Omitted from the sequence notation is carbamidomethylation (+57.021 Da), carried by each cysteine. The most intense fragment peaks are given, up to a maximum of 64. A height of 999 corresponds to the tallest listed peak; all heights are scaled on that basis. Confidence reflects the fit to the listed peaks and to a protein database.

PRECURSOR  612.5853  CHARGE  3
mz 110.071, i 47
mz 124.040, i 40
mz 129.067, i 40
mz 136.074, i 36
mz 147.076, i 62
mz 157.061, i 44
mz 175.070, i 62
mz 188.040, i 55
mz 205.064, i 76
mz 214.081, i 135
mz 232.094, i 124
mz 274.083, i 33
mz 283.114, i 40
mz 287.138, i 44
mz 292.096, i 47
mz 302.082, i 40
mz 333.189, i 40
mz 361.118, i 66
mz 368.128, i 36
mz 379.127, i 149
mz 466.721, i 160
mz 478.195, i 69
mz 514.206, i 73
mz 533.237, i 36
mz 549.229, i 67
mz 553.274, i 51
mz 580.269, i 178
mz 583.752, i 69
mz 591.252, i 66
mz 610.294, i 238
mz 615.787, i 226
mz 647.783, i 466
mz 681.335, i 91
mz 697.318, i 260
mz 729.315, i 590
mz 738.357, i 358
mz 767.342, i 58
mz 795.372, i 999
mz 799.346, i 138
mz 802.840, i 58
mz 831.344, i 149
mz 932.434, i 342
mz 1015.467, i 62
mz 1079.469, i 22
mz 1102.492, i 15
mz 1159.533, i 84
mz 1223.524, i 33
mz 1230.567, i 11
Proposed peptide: SSGM[Oxidation]YAGSM[Oxidation]HGGAGGYGTR
Estimated confidence: almost certain
Not ruled out: none
Matched intensity: 89%
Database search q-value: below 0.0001
Source protein: Keratin 91 (krt91, A0A8C1PWD6)
Species: Cyprinus carpio
Neutral mass: 1834.734 Da
Peak assignments: imm. H (110.071) | int(AG) (129.067) | imm. Y (136.074) | a2 (147.076) | b2-H2O (157.061) | b2 (175.070) | int(GM[Oxidation]) (205.064) | b3-H2O (214.081) | b3 (232.094) | int(SGM[Oxidation]) (292.096) | y3 (333.189) | b4-H2O (361.118) | int(GM[Oxidation]Y) (368.128) | b4 (379.127) | y10^2 (466.721) | b5-CH4SO (478.195) | b6-CH4SO (549.229) | y5 (553.274) | y12^2 (583.752) | parent-CH4SO^3 (591.252) | y6 (610.294) | y14-CH4SO^2 (615.787) | y14^2 (647.783) | y7 (681.335) | y15-CH4SO^2 (697.318) | y15^2 (729.315) | y8 (738.357) | y9 (795.372) | y17-CH4SO^2 (799.346) | y16^2 (802.840) | y17^2 (831.344) | y10 (932.434) | y11-CH4SO (1015.467) | y11 (1079.469) | y13 (1223.524) | y14-CH4SO (1230.567)

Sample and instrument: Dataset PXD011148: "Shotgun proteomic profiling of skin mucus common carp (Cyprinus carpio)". Origin (species): Cyprinus carpio. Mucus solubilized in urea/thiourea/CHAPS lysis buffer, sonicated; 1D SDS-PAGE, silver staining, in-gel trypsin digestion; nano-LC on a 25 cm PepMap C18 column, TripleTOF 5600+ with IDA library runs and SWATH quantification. Digestion: trypsin. Instrument: TripleTOF 5600.